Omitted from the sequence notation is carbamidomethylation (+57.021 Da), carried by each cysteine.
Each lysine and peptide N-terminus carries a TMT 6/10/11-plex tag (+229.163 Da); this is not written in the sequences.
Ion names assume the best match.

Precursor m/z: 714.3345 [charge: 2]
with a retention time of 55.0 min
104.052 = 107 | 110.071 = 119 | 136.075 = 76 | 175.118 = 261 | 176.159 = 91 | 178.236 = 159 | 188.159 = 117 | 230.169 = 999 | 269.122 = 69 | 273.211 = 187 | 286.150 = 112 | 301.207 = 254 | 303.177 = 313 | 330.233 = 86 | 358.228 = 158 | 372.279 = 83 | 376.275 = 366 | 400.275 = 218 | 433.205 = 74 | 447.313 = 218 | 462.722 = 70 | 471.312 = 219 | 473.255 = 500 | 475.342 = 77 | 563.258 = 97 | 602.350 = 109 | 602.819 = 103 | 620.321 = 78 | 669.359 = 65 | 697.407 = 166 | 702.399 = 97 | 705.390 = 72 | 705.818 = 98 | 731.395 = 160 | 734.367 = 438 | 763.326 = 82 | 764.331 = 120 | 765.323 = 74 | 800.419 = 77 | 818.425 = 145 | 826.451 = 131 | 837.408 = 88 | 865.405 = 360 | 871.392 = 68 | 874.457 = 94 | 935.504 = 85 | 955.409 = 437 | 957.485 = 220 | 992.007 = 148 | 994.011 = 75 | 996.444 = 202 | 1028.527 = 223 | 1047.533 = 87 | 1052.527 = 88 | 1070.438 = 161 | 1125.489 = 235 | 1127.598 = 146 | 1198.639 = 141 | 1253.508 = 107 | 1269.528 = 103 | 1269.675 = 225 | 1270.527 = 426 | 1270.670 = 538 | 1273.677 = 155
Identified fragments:
| m/z | ion |
|---|---|
| 175.12 | y1 |
| 303.18 | y2 |
| 563.26 | y4 |
| 955.41 | y7 |
| 1070.44 | y8 |
| 358.23 | b1 |
| 473.26 | b2 |
| 620.32 | b3 |
| 734.37 | b4 |
| 865.41 | b5 |
| 996.44 | b6 |
| 1125.49 | b7 |
| 286.15 | y2-NH3 |
| 330.23 | a1 |
| 837.41 | a5 |
| 705.82 | precursor-NH3++ |
| 104.05 | M immonium |
| 230.17 | intact tag |
First choice: QDFNMMEQR (0.99)
Modified residues: only the fixed ones; Monoisotopic mass: 1426.6536 Da; Bonds covered: 8 of 8; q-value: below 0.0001; Taxon: Felis catus; Observed mass: 1426.654 Da; Stretches of unproven order: none

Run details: Sample from Felis catus. Proteolytic enzyme: trypsin. Mass spectrometer: Orbitrap Fusion Lumos.